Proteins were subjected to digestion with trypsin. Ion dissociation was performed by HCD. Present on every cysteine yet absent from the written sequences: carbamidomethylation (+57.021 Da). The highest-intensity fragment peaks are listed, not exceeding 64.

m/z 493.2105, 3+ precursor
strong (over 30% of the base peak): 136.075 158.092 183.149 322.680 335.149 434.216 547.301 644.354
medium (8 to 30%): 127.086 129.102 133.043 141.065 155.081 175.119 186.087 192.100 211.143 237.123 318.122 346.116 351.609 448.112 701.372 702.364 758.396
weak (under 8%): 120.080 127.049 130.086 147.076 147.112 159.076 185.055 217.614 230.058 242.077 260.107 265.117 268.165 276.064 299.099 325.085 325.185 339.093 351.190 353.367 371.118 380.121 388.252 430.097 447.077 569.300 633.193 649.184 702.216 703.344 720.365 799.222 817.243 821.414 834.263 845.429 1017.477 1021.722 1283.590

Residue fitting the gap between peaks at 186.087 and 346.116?
Measured gap 160.029 versus residue mass 160.031: a match to cysteine (C) with carbamidomethylation.

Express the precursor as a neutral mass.
The value is 1476.610 Da, the product of (m/z − 1.00728) and 3.

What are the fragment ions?
| m/z | ion |
|---|---|
| 127.086 | internal GP-28 |
| 133.043 | immonium C(cam) |
| 155.081 | internal GP |
| 158.092 | a2 |
| 175.119 | y1 |
| 183.149 | internal PL-28 |
| 186.087 | b2 |
| 211.143 | internal PL |
| 217.614 | y3^2 |
| 260.107 | internal VC |
| 268.165 | internal GPL |
| 276.064 | internal CN(+0.98) |
| 318.122 | a3 |
| 322.680 | y5^2 |
| 325.185 | internal GGPL |
| 335.149 | y2 |
| 346.116 | b3 |
| 351.190 | y6^2 |
| 434.216 | y3 |
| 448.112 | internal CN(+0.98)GD |
| 547.301 | y4 |
| 633.193 | b6 |
| 644.354 | y5 |
| 701.372 | y6 |
| 702.216 | b7-18 |
| 758.396 | y7 |
| 817.243 | b9-17 |
| 834.263 | b9 |
| 845.429 | y8 |
| 1017.477 | y10 |

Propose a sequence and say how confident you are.
NACN(+0.98)GDSGGPLVCR
Conf.: 99%

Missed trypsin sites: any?
None were missed.

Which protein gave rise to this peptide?
Kallikrein-7 (KLK7, P49862), residues 199 to 212.